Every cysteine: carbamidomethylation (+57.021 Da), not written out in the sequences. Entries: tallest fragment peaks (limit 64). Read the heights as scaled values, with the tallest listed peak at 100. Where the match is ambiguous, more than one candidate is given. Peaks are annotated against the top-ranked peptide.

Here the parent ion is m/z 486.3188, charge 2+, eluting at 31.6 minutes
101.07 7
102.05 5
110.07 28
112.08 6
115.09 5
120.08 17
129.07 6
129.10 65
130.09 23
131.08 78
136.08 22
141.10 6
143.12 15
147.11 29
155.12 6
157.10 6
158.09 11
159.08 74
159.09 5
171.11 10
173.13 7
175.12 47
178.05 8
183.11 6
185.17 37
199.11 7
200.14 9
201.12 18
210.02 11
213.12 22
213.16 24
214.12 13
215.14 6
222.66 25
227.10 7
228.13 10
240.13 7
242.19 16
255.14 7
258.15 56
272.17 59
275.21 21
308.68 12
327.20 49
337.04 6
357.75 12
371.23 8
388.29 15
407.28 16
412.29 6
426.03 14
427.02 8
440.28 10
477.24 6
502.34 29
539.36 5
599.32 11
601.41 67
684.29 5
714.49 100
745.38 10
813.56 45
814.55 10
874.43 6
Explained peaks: 129.10: y1-H2O, 130.09: y1-NH3, 131.08: a2, 143.12: internal AV-CO, 147.11: y1, 159.08: b2, 171.11: internal AV, 185.17: internal VL-CO, 200.14: internal NL-CO, 213.16: internal VL, 214.12: internal VN, 228.13: internal NL, 240.13: b3-H2O, 242.19: internal LK, 258.15: b3, 275.21: y2, 327.20: internal LVN, 357.75: y6++, 388.29: y3, 407.28: y7++, 502.34: y4, 601.41: y5, 714.49: y6, 813.56: y7
Best hit: SAVLVNLKK
Chance of being right: 0.99
PTMs: none
Elemental formula: C44H82N12O12
Monoisotopic mass: 970.6175 Da
Error: +5.7 ppm
Matched intensity: 63%
Bond coverage: 7 of 8
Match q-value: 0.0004
Order not shown by the fragments: S1-A2

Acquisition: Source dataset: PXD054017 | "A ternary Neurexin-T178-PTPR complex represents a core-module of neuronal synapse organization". The study covers Mus musculus and Rattus norvegicus. Protease for the digest: trypsin. Fragmentation was carried out by HCD.